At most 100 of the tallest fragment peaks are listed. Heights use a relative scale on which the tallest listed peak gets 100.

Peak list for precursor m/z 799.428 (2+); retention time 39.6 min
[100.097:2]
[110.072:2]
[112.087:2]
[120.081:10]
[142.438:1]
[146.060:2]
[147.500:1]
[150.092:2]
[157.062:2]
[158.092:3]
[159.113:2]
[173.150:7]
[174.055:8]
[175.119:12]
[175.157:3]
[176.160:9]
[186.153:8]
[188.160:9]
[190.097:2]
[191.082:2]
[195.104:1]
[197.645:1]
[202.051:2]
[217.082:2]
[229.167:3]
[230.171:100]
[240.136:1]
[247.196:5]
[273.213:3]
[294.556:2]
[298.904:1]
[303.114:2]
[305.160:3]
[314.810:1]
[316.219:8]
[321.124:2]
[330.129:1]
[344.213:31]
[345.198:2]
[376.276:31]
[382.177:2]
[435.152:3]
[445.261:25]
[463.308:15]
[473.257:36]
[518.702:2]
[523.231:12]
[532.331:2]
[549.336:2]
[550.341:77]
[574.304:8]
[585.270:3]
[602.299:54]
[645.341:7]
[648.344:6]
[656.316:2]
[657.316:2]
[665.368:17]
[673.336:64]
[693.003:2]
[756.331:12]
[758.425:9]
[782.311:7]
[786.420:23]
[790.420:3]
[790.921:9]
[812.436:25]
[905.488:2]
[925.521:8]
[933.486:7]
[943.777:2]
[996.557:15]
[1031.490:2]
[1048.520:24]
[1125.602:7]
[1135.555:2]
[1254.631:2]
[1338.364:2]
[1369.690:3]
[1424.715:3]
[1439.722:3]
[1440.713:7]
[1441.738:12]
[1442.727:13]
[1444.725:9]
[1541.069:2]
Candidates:
- (tmt)-NEEAIFDSSK(tmt) (99%)
Elemental formula: C64[13C]8H114N14[15N]2O24; Backbone bonds with an ion: 9 of 9; Species: Mus musculus; Order not fixed by the main ion series: none
Peak labels:
230.171  whole tag
550.341  y3
673.336  b4
602.299  b3
473.257  b2
344.213  b1
376.276  y1
445.261  a2
812.436  y5
1048.520  b7
786.420  b5
665.368  y4
996.557  y7
463.308  y2
120.081  imm. F
790.921  precursor-NH3^2
758.425  a5
316.219  a1
574.304  a3
925.521  y6
1125.602  y8
645.341  a4
933.486  b6
648.344  y4-NH3
585.270  b3-NH3
790.420  precursor-H2O^2
1031.490  b7-NH3
905.488  a6
1135.555  b8
656.316  b4-NH3
532.331  y3-H2O
330.129  internal EEA

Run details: Sample origin: Mus musculus. Experimental condition: strain: C57BL/6 background; material: tibialis anterior muscle; health: mixed: healthy and Duchenne muscular dystrophy models; time: 80 weeks of age; multiplexed genotypes: wild type, mdx, mdx52 (3 mice each); fraction: IEF fraction 02. Proteolytic enzyme: trypsin. Fragmentation was carried out by HCD, with Q Exactive as the instrument.